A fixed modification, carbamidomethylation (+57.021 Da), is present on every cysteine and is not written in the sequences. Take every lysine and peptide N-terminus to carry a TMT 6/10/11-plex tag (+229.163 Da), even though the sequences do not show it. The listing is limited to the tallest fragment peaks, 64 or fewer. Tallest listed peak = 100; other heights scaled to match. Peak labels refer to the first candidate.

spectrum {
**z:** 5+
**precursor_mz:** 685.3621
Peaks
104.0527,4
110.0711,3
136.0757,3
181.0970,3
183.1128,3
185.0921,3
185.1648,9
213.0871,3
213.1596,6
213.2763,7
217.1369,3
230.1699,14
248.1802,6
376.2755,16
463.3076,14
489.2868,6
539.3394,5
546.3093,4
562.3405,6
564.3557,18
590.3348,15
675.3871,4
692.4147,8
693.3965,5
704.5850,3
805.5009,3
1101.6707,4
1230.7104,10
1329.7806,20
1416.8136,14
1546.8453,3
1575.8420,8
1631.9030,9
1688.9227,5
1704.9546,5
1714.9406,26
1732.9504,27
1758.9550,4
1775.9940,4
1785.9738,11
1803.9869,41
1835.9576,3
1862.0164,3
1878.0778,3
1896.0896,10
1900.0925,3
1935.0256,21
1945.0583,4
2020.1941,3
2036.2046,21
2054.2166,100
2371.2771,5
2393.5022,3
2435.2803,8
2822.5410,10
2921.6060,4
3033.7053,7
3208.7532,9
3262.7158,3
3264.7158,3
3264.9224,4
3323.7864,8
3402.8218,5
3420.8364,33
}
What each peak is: no assignments
Leading candidate: not identified
Observed mass: 3421.774 Da

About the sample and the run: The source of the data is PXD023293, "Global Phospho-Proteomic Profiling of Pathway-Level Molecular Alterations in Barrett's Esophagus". The sample comes from Homo sapiens. The sample: material: esophageal biopsy; multiplexed: Barrett's esophagus, paired adjacent normal and non-Barrett's control biopsies. The protein sample was treated with trypsin for digestion. Data acquired on Q Exactive HF-X. Fragment peaks have been charge-reduced to 1+ wherever their charge could be determined.